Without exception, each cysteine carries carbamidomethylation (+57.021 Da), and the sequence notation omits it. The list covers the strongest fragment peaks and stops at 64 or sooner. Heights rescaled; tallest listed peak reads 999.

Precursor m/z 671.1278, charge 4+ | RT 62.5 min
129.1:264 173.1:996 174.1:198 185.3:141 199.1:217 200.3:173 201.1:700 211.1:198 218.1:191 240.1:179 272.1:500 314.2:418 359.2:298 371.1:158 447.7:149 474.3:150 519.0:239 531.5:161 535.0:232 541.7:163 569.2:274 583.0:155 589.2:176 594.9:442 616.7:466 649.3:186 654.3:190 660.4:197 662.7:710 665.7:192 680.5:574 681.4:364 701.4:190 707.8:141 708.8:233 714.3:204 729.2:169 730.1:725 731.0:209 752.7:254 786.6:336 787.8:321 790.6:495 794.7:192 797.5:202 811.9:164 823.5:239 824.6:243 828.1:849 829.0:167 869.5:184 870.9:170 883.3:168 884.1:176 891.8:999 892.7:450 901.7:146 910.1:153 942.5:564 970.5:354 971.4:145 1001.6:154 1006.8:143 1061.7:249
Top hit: SILIDEKTPILVQGITGDKGTFHAK
Estimated probability: 99%
Formula: C121H201N31O37; Calculated monoisotopic mass: 2680.4800 Da; Precursor mass error: +0.8 ppm; Protein: Succinate--CoA ligase [ADP-forming] subunit alpha (mtkB, A0A1S1P988); Location: 2-26; Taxon: Methylorubrum extorquens; Observed mass: 2680.482 Da
Peak identities: 129.1 is y1-H2O; 173.1 is a2; 201.1 is b2; 218.1 is y2; 314.2 is b3; 531.5 is y10++; 594.9 is y17+++; 616.7 is y12++; 660.4 is y6; 680.5 is y13++; 714.3 is y20+++; 730.1 is y14++; 752.7 is y21+++; 786.6 is y15++; 828.1 is y23+++; 891.8 is y17++; 942.5 is y18++; 1061.7 is y10 or y20-H2O++

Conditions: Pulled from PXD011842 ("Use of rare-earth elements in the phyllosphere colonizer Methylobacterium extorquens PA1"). The biological source of the sample is Methylorubrum extorquens PA1. Sample conditions: strain: PA1; material: bacterial cells; setting: in planta (Arabidopsis thaliana phyllosphere). The peptides come from proteins digested with trypsin. Which instrument and fragmentation? Orbitrap Fusion and HCD. Fragments were measured at unit resolution, so match them within 0.5 m/z.